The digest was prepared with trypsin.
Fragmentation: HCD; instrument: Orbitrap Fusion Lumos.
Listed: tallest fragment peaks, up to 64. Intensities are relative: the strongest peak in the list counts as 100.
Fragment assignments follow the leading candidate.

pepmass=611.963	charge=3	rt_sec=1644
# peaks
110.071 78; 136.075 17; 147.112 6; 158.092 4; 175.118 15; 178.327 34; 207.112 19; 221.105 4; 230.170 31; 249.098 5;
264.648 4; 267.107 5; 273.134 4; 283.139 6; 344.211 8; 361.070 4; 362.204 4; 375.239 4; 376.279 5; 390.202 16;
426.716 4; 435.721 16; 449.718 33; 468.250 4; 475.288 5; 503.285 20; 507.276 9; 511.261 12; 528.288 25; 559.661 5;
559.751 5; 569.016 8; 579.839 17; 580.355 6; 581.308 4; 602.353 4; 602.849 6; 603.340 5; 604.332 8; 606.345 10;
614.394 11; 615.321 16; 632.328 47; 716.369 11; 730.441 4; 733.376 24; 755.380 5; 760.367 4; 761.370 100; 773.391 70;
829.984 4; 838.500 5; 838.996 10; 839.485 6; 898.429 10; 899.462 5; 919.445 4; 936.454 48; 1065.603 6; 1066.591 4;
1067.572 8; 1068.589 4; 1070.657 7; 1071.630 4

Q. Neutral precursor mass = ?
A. In daltons, 1832.867, from (m/z − 1.00728) × 3.

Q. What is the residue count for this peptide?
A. 14 residues.

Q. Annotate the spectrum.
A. {"110.07": "H immonium", "136.08": "Y immonium", "158.09": "y1-NH3", "175.12": "y1", "230.17": "tag ion", "249.10": "int EH-H2O", "264.65": "y5++", "267.11": "int EH", "283.14": "int PGQ", "362.20": "a1", "390.20": "b1", "449.72": "b5++", "475.29": "a2", "503.29": "b2", "511.26": "y5-NH3", "528.29": "y5", "604.33": "a3", "615.32": "y6", "632.33": "b3", "716.37": "y7", "733.38": "a4", "755.38": "y8-H2O", "761.37": "b4", "773.39": "y8", "898.43": "b5", "936.45": "y9"}

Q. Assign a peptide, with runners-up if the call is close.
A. [TMT6plex]-C[Carbamidomethyl]LEEHYGTSPGQAR (firm)

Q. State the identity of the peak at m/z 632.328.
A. m/z 632.328 is identified as b3, representing the first 3 residues (CLE), charge 1+.

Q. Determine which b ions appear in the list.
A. b1, b2, b3, b4 and b5.

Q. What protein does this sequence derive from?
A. Breast cancer anti-estrogen resistance protein 3 (BCAR3, O75815), residues 261 to 274.